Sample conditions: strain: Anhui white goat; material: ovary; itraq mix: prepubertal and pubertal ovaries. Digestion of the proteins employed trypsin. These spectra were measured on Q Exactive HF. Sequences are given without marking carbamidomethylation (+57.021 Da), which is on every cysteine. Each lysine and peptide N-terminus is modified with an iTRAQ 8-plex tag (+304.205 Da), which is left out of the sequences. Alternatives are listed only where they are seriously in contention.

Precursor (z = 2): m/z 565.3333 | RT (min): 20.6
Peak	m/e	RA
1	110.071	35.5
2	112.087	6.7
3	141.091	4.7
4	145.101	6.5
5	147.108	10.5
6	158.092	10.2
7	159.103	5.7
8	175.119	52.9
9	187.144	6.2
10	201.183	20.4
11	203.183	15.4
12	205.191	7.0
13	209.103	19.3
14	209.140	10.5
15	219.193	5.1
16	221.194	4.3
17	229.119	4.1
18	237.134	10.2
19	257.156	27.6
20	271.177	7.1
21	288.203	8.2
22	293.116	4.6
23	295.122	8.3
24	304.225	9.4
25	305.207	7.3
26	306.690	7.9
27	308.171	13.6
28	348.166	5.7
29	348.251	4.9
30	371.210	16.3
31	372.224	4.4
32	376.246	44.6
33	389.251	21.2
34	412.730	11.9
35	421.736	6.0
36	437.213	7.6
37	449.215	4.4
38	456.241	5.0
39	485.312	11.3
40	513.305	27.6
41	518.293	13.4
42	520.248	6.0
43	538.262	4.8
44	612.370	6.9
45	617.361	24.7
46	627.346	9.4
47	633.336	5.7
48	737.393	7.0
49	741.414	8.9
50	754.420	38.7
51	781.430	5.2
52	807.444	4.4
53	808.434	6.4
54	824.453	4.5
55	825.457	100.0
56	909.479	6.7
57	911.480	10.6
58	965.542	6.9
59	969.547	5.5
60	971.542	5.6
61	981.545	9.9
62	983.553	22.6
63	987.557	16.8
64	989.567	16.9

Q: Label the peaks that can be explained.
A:
175.119  y1
288.203  y2
389.251  y3
518.293  y4
617.361  y5
754.420  y6
376.246  b1
513.305  b2
612.370  b3
741.414  b4
371.210  b4^2+
421.736  b5^2+
158.092  y1-NH3
271.177  y2-NH3
372.224  y3-NH3
737.393  y6-NH3
824.453  b5-H2O
412.730  b5-H2O^2+
348.251  a1
485.312  a2
209.140  int. HV-CO
229.119  int. VE
237.134  int. HV
110.071  imm. H
112.087  imm. R-NH3

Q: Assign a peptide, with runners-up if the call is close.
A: AHVETLR
Match confidence: very strong

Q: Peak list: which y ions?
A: y1, y2, y3, y4, y5 and y6.